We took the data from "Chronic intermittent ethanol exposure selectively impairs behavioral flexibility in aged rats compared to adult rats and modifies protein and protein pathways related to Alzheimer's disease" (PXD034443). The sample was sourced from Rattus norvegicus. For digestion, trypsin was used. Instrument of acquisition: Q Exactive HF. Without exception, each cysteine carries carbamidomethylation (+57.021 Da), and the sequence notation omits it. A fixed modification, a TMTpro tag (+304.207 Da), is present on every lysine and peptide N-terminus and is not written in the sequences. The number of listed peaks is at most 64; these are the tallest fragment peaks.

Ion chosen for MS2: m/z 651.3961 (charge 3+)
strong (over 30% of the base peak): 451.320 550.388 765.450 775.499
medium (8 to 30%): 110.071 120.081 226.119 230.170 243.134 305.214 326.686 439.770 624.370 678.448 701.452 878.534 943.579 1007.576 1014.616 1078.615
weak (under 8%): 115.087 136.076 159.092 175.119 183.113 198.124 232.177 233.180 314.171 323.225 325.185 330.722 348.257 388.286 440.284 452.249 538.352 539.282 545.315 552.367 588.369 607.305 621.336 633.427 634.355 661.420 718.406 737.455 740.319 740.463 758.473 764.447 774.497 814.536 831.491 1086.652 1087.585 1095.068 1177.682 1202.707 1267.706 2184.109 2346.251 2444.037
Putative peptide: M[Oxidation]SLILEAVPQVK - 99%
Mods: oxidation on M1 | Molecular formula: C76[13C]14H156N16[15N]4O24S | Monoisotopic mass: 1951.1673 Da | Share of listed intensity explained: 73% | Backbone bonds with an ion: 10 of 11 | Protein: GMP reductase 1 (Gmpr, Q9Z244) | Residues: 113-124 | Protein's organism: Rattus norvegicus | Residues the ladder does not order: none
Matched peaks: 775.499 (y_4) | 765.450 (b_4) | 451.320 (y_1) | 550.388 (y_2) | 1007.576 (b_6) | 226.119 (internal-PQ) | 1078.615 (b_7) | 878.534 (b_5) | 243.134 (internal-LE) | 624.370 (a_3) | 1014.616 (b_7-CH4SO) | 678.448 (y_3) | 305.214 (tag ion) | 701.452 (b_4-CH4SO) | 943.579 (b_6-CH4SO) | 539.282 (b_2) | 737.455 (a_4) | 758.473 (y_4-NH3) | 661.420 (y_3-NH3) | 325.185 (internal-VPQ) | 198.124 (internal-PQ-CO) | 814.536 (b_5-CH4SO) | 588.369 (b_3-CH4SO) | 1177.682 (b_8) | 314.171 (internal-LEA) | 634.355 (b_3-H2O) | 452.249 (b_1)